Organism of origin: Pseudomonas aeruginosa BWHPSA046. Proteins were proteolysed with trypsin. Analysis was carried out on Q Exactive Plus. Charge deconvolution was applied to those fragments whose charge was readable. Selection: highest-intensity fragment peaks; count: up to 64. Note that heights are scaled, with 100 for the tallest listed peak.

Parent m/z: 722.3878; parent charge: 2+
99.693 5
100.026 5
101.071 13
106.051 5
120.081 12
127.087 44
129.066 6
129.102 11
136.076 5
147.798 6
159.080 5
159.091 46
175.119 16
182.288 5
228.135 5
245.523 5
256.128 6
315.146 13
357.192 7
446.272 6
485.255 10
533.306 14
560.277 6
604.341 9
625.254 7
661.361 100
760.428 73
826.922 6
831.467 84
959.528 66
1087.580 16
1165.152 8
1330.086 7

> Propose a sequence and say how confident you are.
LGWQQAVGASGTIR
Conf.: near certain, 99%
Could also be: nothing close

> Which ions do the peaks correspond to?
ion	m/z
y1	175.119
y4	446.272
y5	533.306
y6	604.341
y7	661.361
y8	760.428
y9	831.467
y10	959.528
y11	1087.580
b3	357.192
b4	485.255
internal GA	129.066
internal AVG	228.135
internal WQ	315.146
immonium Q	101.071
immonium W	159.091